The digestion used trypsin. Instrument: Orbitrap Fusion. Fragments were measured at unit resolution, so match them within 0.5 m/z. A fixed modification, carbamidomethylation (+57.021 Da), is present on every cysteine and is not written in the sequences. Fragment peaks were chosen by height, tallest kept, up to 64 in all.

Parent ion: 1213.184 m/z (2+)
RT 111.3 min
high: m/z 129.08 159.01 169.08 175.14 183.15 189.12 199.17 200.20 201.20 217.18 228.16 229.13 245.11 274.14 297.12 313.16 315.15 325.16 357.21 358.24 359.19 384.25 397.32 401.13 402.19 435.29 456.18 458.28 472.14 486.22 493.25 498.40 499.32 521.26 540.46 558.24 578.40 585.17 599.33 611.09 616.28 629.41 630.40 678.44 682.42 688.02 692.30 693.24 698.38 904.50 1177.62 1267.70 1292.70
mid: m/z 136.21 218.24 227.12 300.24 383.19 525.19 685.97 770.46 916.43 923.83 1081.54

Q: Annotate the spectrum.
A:
  175.14 y1 +R
  401.13 y3 +IL
  498.40 y4 +P
  682.42 y6 +AL
  1081.54 y10
  1267.70 y11 +W
  1177.62 y21 2+
  200.20 b2 +AQ
  313.16 b3 +I
  770.46 b7
  383.19 y3-H2O
  183.15 b2-NH3
  525.19 b5-H2O
  159.01 immonium W

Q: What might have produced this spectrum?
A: AQIETNLFGALWVTQAALPILR
Assignment confidence: firm

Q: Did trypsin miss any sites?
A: Zero missed sites.

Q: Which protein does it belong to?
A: Short chain dehydrogenase (MSMEG_1114, A0QRH0), residues 103 to 124.

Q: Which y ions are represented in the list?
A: y1, y3, y4, y6, y10, y11 and y21.